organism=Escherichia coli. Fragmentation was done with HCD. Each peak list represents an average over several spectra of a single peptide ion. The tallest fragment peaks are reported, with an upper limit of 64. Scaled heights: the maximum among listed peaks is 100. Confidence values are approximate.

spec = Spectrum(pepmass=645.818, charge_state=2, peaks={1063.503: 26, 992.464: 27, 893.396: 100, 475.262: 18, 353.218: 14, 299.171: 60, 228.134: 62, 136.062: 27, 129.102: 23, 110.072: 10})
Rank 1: INAVSESDAQTR (90%)
Chemical formula: C51H87N17O22
Calculated mass: 1289.6212 Da
Matched intensity: 80%
Organism: Escherichia coli
Marked peaks:
- y4+, 475.262
- y8+, 893.396
- y9+, 992.464
- y10+, 1063.503
- b2+, 228.134
- b3+, 299.171